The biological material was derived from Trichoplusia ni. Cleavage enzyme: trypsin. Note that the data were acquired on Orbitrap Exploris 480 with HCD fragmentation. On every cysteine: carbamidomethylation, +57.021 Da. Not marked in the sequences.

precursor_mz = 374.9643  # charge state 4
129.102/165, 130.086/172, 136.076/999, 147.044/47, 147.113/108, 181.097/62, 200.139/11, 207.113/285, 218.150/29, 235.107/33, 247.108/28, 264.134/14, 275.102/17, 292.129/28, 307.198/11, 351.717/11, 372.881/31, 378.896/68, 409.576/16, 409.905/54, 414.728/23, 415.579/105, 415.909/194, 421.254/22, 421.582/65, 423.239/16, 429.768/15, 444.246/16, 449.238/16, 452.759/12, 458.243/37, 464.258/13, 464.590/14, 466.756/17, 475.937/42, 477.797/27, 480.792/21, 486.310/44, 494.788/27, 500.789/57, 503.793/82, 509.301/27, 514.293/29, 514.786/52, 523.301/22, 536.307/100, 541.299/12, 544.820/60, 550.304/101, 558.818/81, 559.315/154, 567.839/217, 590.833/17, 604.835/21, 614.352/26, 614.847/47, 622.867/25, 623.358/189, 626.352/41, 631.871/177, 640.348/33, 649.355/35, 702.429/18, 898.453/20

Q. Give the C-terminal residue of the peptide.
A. Lysine (K).

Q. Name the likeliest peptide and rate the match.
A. AYQYLRGARSIAK
Certainty: 99%
Competing matches: none

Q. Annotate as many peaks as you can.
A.
147.113  y1
218.150  y2
702.429  y7
351.717  y7++
429.768  y8++
486.310  y9++
567.839  y10++
378.896  y10+++
631.871  y11++
421.582  y11+++
475.937  y12+++
235.107  b2
640.348  b11++
129.102  y1-H2O
130.086  y1-NH3
200.139  y2-H2O
421.254  y8-NH3++
477.797  y9-NH3++
622.867  y11-H2O++
623.358  y11-NH3++
207.113  a2
264.134  internal YQ-CO
292.129  internal YQ
136.076  immonium Y

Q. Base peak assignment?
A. What appears at m/z 136.076 is immonium Y, namely the immonium ion of tyrosine.

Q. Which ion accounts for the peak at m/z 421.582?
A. You are looking at y11+++ at m/z 421.582, which corresponds to the last 11 residues (QYLRGARSIAK), charge 3+.

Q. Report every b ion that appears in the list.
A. b2 and b11.

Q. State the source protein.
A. 60S ribosomal protein L13 (LOC113497028, A0A7E5VV98), residues 176 to 188.